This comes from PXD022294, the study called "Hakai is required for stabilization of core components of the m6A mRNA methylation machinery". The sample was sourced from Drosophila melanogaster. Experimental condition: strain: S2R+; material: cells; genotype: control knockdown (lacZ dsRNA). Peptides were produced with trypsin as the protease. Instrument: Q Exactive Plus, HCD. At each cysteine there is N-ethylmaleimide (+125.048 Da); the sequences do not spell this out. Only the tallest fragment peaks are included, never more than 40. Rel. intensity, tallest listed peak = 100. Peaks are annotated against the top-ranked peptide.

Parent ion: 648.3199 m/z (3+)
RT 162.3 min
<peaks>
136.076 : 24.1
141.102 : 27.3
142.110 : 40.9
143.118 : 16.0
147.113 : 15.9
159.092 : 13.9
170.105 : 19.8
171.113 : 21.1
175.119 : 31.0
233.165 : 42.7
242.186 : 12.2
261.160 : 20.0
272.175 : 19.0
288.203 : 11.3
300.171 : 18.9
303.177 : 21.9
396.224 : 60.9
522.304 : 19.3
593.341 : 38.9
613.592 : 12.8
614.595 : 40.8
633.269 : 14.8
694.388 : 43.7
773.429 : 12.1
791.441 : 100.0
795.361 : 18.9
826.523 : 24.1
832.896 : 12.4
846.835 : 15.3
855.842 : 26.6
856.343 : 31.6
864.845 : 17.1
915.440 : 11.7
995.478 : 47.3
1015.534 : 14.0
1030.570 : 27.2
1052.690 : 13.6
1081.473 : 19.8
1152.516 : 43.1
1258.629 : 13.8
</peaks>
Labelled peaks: 175.12 y1, 288.20 y2, 522.30 y4, 593.34 y5, 694.39 y6, 791.44 y7, 396.22 y7²⁺, 1030.57 y10, 1258.63 y11, 915.44 y16²⁺, 261.16 b2, 1081.47 b9, 1152.52 b10, 773.43 y7-H2O, 832.90 y15-H2O²⁺, 233.17 a2
Putative peptide: LFETGHCPAAPTASFLR
Certainty: 0.99
Also possible: none in contention
Modifications: only the fixed ones; Chemical formula: C88H131N23O25S; Measured neutral mass: 1941.938 Da; Residues whose order the peaks leave open: E3-H6, P8-A9, S14-F15